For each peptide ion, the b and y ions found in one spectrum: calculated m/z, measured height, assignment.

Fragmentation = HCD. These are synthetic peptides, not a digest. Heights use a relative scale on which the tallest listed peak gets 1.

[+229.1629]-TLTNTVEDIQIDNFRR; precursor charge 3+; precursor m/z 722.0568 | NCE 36
296.669 = 1.000 "y4++",
531.296 = 0.792 "y8++",
1103.578 = 0.708 "b8",
760.440 = 0.562 "b5",
175.119 = 0.438 "y1",
659.393 = 0.396 "b4",
545.350 = 0.229 "b3",
331.218 = 0.208 "b1",
444.302 = 0.188 "b2",
592.331 = 0.188 "y4",
859.509 = 0.188 "b6",
995.526 = 0.167 "b15++",
988.551 = 0.146 "b7",
588.810 = 0.104 "y9++",
474.754 = 0.083 "y7++",
820.442 = 0.083 "y6",
860.934 = 0.083 "y14++",
917.476 = 0.083 "y15++",
948.501 = 0.083 "y7",
1061.585 = 0.083 "y8",
1216.662 = 0.083 "b9",
1572.832 = 0.083 "b12",
354.183 = 0.062 "y5++",
410.725 = 0.062 "y6++",
1344.721 = 0.062 "b10",
653.331 = 0.042 "y10++",
753.389 = 0.042 "y12++",
810.410 = 0.042 "y13++",
1176.612 = 0.042 "y9",
1305.655 = 0.042 "y10",
239.648 = 0.021 "y3++",
478.288 = 0.021 "y3",
702.865 = 0.021 "y11++"

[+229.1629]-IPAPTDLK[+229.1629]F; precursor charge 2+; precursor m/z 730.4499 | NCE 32
1117.646 = 1.000 "y8",
343.254 = 0.590 "b1",
949.556 = 0.210 "y6",
636.428 = 0.170 "y3",
475.281 = 0.080 "y6++",
824.472 = 0.080 "b6",
511.344 = 0.050 "b3",
523.344 = 0.050 "y2",
559.326 = 0.050 "y8++",
647.910 = 0.040 "b8++",
751.455 = 0.040 "y4",
1020.593 = 0.040 "y7",
440.307 = 0.020 "b2",
852.503 = 0.020 "y5"

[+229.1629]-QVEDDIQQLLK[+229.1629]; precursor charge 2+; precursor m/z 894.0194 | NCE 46
358.229 = 1.000 "b1",
816.394 = 0.800 "b5",
376.276 = 0.430 "y1",
457.297 = 0.270 "b2",
701.367 = 0.260 "b4",
489.360 = 0.210 "y2",
586.340 = 0.160 "b3",
929.478 = 0.110 "b6",
602.444 = 0.090 "y3",
1057.536 = 0.090 "b7",
730.502 = 0.040 "y4",
1185.595 = 0.030 "b8",
858.561 = 0.020 "y5"

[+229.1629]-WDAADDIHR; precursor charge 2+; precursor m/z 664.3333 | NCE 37
175.119 = 1.000 "y1",
903.405 = 0.960 "b6",
425.262 = 0.700 "y3",
531.276 = 0.450 "b2",
797.390 = 0.420 "y7",
540.289 = 0.410 "y4",
788.378 = 0.270 "b5",
1016.489 = 0.210 "b7",
912.417 = 0.180 "y8",
312.178 = 0.140 "y2",
416.250 = 0.120 "b1",
655.316 = 0.120 "y5",
673.351 = 0.090 "b4",
602.314 = 0.080 "b3"

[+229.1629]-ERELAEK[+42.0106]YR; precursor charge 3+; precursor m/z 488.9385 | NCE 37
479.264 = 1.000 "b6++",
564.317 = 0.970 "b7++",
708.367 = 0.950 "y5",
637.330 = 0.870 "y4",
508.288 = 0.750 "y3",
175.119 = 0.640 "y1",
258.161 = 0.440 "b2++",
322.682 = 0.440 "b3++",
645.848 = 0.360 "b8++",
821.452 = 0.310 "y6",
338.182 = 0.300 "y2",
553.801 = 0.280 "y8++",
414.742 = 0.180 "b5++",
359.213 = 0.170 "b1",
950.494 = 0.160 "y7",
957.520 = 0.130 "b6",
379.224 = 0.120 "b4++",
1127.626 = 0.050 "b7",
354.687 = 0.040 "y5++",
254.648 = 0.020 "y3++",
644.357 = 0.020 "b3",
828.478 = 0.020 "b5"

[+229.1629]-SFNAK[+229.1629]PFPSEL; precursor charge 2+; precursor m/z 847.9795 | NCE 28
625.869 = 1.000 "b7++",
782.432 = 0.610 "b10++",
503.808 = 0.490 "b5++",
445.229 = 0.480 "y4",
1006.609 = 0.340 "b5",
689.350 = 0.290 "y6",
717.911 = 0.210 "b9++",
317.202 = 0.120 "b1",
649.351 = 0.110 "b4",
1250.730 = 0.110 "b7",
464.271 = 0.100 "b2",
578.314 = 0.100 "b3",
1046.608 = 0.050 "y7",
552.334 = 0.040 "b6++",
1231.688 = 0.040 "y9",
592.298 = 0.030 "y5",
1117.646 = 0.030 "y8",
1378.757 = 0.030 "y10",
261.145 = 0.020 "y2",
674.395 = 0.020 "b8++"

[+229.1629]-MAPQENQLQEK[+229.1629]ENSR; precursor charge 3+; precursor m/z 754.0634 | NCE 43
432.248 = 1.000 "b2",
361.211 = 0.740 "b1",
657.359 = 0.230 "b4",
376.194 = 0.200 "y3",
175.119 = 0.180 "y1",
786.402 = 0.130 "b5",
914.971 = 0.110 "y13++",
900.445 = 0.090 "b6",
262.151 = 0.080 "y2",
505.237 = 0.080 "y4",
862.494 = 0.080 "y5",
431.751 = 0.070 "y5++",
1119.596 = 0.060 "y7",
529.301 = 0.050 "b3",
737.894 = 0.050 "y10++",
950.490 = 0.050 "y14++",
991.537 = 0.050 "y6",
1028.503 = 0.050 "b7",
1232.680 = 0.050 "y8",
802.416 = 0.040 "y11++",
616.843 = 0.030 "y8++",
560.301 = 0.020 "y7++",
680.873 = 0.020 "y9++",
866.445 = 0.020 "y12++",
1043.536 = 0.020 "b14++",
1141.587 = 0.020 "b8",
1474.781 = 0.020 "y10",
496.272 = 0.010 "y6++"

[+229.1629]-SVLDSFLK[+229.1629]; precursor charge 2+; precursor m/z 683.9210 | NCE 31
644.382 = 1.000 "b4",
723.460 = 0.960 "y4",
376.276 = 0.340 "y1",
416.271 = 0.290 "b2",
838.487 = 0.280 "y5",
951.571 = 0.280 "y6",
317.202 = 0.210 "b1",
529.355 = 0.210 "b3",
991.566 = 0.170 "b7",
1050.640 = 0.160 "y7",
489.360 = 0.150 "y2",
878.482 = 0.130 "b6",
731.414 = 0.120 "b5",
636.428 = 0.110 "y3"

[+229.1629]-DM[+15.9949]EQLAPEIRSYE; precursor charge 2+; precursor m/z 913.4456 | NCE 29
667.341 = 1.000 "y5",
345.197 = 0.625 "b1",
893.436 = 0.625 "y7",
933.455 = 0.375 "b6",
862.418 = 0.250 "b5",
964.473 = 0.250 "y8",
621.275 = 0.125 "b3",
714.871 = 0.125 "b10++",
749.334 = 0.125 "b4",
839.919 = 0.125 "b12++",
1077.557 = 0.125 "y9",
1159.550 = 0.125 "b8"

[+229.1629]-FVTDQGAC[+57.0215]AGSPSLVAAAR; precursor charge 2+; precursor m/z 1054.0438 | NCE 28
692.382 = 1.000 "b4",
1415.706 = 0.590 "y15",
476.307 = 0.250 "b2",
377.239 = 0.220 "b1",
784.468 = 0.140 "y8",
820.440 = 0.140 "b5",
1287.647 = 0.140 "y14",
577.355 = 0.130 "b3",
1323.620 = 0.130 "b11",
928.521 = 0.120 "y10",
1530.733 = 0.100 "y16",
1159.589 = 0.090 "y12",
175.119 = 0.080 "y1",
999.558 = 0.080 "y11",
948.499 = 0.070 "b7",
1631.781 = 0.070 "y17",
388.230 = 0.060 "y4",
1108.529 = 0.060 "b8",
871.500 = 0.050 "y9",
1730.849 = 0.050 "y18",
317.193 = 0.040 "y3",
877.462 = 0.040 "b6",
1179.567 = 0.040 "b9",
246.156 = 0.030 "y2",
1230.626 = 0.030 "y13"